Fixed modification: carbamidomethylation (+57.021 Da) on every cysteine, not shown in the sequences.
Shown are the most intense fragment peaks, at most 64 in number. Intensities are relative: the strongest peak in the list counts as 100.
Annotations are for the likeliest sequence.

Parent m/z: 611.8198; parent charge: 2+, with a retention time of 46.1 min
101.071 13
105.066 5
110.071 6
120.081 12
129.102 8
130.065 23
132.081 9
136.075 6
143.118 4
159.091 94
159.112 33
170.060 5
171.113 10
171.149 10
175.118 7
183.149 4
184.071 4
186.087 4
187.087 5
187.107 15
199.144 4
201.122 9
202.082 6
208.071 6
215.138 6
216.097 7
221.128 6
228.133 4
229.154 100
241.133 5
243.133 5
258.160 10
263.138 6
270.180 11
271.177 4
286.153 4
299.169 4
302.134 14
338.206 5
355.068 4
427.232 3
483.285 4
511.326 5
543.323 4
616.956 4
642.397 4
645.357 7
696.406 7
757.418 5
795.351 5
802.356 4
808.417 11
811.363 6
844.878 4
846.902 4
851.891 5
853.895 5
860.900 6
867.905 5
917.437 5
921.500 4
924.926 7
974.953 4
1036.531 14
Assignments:
159.112  a2+
187.107  b2+
302.134  b3+
1036.531  y8+
808.417  y6+
645.357  y5+
175.118  y1+
136.075  Y immonium
921.500  y7+
271.177  y2-NH3+
Matches:
#1 SVDLYEDLIR | 0.99
PTMs: none
Explained intensity: 18%
Bond coverage: 5 of 9
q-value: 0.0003
Precursor neutral mass: 1221.625 Da
Order taken from the database: S1-V2, E6-I9

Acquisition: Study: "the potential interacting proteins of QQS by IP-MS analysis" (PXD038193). Material from Arabidopsis thaliana was analysed. Sample details: material: anthers; time: flower stage 12-15; genotype: wild type; extract: anti-FLAG immunoprecipitation. Enzyme used for proteolysis: trypsin. The instrument was LTQ, and the fragmentation method was HCD.